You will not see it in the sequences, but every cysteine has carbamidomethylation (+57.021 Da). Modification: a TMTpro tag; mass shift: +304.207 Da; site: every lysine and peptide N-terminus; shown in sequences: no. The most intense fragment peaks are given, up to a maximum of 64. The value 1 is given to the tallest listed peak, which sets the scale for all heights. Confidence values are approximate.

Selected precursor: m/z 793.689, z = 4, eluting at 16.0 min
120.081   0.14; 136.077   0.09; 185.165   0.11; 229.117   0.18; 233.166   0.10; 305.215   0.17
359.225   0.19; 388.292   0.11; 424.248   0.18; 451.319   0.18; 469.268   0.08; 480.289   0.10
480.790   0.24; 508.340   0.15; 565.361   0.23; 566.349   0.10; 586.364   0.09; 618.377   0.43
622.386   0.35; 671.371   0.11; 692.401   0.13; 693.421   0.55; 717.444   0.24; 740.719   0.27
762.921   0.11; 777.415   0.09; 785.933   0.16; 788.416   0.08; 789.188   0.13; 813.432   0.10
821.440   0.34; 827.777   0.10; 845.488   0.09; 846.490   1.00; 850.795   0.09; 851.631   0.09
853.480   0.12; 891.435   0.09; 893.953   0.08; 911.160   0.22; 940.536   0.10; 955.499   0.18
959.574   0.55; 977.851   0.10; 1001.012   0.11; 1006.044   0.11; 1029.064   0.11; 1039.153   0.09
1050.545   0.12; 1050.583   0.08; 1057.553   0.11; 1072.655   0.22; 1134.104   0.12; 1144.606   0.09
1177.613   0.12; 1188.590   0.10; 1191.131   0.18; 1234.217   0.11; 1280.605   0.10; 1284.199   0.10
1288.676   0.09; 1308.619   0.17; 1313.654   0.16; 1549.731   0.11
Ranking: no confident match
Measured neutral mass: 3170.727 Da

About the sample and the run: Derived from Homo sapiens. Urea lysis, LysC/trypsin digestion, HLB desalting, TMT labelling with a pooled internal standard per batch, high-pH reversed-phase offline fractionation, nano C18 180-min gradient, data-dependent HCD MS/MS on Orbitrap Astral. Experimental condition: run type: fraction series; material: spinal cord tissue; extract: high-pH reversed-phase peptide fraction; fraction: 87. Proteins were subjected to digestion with trypsin. The instrument in this experiment was Orbitrap Astral; ions were fragmented by HCD.